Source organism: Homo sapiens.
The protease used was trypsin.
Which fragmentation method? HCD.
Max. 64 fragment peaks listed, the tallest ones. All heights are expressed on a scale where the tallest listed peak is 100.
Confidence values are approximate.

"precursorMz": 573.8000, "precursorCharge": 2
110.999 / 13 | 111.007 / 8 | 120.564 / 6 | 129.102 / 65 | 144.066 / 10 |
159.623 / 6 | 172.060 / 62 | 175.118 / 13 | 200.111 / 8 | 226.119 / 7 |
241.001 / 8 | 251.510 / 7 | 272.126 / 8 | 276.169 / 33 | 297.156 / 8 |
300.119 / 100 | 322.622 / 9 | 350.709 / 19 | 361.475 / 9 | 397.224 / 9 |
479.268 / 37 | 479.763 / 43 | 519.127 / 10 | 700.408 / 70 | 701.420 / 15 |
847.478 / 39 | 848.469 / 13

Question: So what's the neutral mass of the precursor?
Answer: In daltons, 1145.585, from (m/z − 1.00728) × 2.

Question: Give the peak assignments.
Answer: y1+ +R = 175.118 | y2+ +T = 276.169 | y6+ = 700.408 | y6++ = 350.709 | y7+ +F = 847.478 | b1+ +(ac)-E = 172.060 | b2+ +Q = 300.119 | y8-H2O++ = 479.268 | y8-NH3++ = 479.763 | a1+ = 144.066 | a2+ = 272.126 | internal PQ = 226.119 | internal PQA = 297.156

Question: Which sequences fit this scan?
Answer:
* (ac)-EQFKPQATR, probability 98%